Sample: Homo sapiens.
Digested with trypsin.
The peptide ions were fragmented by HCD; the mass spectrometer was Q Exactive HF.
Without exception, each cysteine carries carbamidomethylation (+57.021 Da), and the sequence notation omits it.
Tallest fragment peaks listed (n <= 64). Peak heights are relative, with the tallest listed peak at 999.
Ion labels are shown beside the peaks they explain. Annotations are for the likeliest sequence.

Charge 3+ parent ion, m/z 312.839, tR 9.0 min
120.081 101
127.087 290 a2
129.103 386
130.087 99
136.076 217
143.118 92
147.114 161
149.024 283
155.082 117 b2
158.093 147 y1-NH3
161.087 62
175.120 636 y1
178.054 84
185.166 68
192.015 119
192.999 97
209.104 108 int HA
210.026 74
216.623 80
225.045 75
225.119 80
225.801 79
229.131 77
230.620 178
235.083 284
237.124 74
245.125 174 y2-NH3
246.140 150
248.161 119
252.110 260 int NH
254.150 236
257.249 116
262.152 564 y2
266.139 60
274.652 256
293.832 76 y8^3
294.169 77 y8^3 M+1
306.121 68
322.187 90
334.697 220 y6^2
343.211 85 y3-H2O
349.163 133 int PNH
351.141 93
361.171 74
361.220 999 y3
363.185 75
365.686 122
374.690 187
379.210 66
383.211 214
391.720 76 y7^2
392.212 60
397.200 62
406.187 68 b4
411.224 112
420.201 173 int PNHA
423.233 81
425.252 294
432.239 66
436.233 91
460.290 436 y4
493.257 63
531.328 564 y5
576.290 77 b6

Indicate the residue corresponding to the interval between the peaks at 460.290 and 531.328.
Gap of 71.038 observed, consistent with residue mass 71.037 for alanine (A).

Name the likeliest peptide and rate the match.
GPNHAVVSR
Assignment confidence: 0.99